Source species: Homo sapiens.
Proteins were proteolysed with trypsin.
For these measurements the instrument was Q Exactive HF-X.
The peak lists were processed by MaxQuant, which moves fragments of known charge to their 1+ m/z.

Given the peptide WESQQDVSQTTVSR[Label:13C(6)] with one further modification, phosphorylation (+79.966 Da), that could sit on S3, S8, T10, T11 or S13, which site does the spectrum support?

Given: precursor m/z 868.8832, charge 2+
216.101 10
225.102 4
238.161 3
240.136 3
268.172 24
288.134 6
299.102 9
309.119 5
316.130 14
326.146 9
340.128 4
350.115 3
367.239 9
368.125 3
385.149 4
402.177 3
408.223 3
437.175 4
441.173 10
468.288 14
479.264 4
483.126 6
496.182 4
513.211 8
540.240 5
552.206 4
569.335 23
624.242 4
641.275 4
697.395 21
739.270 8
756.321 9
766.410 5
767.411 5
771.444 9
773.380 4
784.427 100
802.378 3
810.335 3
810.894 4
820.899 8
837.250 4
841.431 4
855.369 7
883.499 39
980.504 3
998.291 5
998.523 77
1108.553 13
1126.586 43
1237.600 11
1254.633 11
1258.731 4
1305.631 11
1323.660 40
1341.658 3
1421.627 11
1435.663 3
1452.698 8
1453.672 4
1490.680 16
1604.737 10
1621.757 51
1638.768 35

The site that agrees with y7 at 784.427, y9 at 998.523 and y10 at 1126.586 is S3 and not S8. When tested against y7 at 784.427, y9 at 998.523 and y10 at 1126.586, the placement at S3 holds and the placement at T10 does not. The assignment to S3 agrees with y7 at 784.427, y9 at 998.523 and y10 at 1126.586, while the assignment to T11 does not. The modified residue is S3: WES[Phospho]QQDVSQTTVSR[Label:13C(6)].

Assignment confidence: near certain
Peak assignments:
268.17  y2
288.13  a2
316.13  b2
367.24  y3
385.15  b3-H3PO4
468.29  y4
483.13  b3
513.21  b4-H3PO4
569.34  y5
641.28  b5-H3PO4
697.40  y6
766.41  y7-H2O
784.43  y7
837.25  b6-NH3
855.37  b7-H3PO4
883.50  y8
980.50  y9-H2O
998.52  y9
1126.59  y10
1254.63  y11
1323.66  y12-H3PO4
1421.63  y12
1452.70  y13-H3PO4